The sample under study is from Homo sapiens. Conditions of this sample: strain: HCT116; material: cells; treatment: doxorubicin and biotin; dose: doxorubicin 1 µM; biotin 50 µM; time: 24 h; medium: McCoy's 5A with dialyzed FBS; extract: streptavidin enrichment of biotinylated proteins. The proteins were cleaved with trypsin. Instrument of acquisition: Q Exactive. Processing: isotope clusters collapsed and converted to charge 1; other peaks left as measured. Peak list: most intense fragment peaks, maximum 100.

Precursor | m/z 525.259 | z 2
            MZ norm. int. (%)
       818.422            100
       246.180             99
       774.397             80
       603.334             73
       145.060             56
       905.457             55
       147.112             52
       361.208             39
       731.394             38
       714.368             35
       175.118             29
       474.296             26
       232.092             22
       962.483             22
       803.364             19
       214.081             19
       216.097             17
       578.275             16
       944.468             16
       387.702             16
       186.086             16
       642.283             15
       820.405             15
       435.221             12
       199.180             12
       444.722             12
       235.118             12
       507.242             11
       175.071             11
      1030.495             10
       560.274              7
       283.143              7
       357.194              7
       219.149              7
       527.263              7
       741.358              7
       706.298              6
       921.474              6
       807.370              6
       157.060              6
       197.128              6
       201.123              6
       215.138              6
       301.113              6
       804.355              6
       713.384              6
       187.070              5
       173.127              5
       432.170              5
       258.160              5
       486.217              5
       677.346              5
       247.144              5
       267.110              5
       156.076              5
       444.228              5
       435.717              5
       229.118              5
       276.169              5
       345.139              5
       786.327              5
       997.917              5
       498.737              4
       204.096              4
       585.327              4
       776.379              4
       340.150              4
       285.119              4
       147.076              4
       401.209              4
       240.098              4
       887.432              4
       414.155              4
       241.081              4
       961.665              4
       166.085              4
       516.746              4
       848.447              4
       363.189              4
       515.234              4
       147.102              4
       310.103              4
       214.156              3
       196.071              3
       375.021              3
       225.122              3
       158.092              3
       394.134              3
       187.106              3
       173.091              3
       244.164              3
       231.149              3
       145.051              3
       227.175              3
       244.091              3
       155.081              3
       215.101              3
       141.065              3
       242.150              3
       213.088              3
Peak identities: 147.112: y1, 246.180: y2, 361.208: y3, 474.296: y4, 603.334: y5, 731.394: y6, 818.422: y7, 905.457: y8, 962.483: y9, 145.060: b2, 232.092: b3, 585.327: y5-H2O, 713.384: y6-H2O, 714.368: y6-NH3, 357.194: y6-H2O++, 444.228: y8-H2O++, 444.722: y8-NH3++, 944.468: y9-H2O, 214.081: b3-H2O, 301.113: b4-H2O, 786.327: b8-H2O, 204.096: a3, 516.746: prec-NH3++, 147.076: int(SS-CO), 157.060: int(SS-H2O), 175.071: int(SS), 187.106: int(DV-CO), 201.123: int(LD-CO), 215.101: int(DV), 216.097: int(SQ), 229.118: int(LD), 345.139: int(SQE), 432.170: int(SSQE), 486.217: int(QELD)
Putative peptide: SGSSQELDVK
Confidence: 99%
Alternatives: none
Modifications: none
Elemental formula: C42H72N12O19
Calculated mass: 1048.5037 Da
Bond coverage: 9 of 9
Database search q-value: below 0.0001
Taxon: Homo sapiens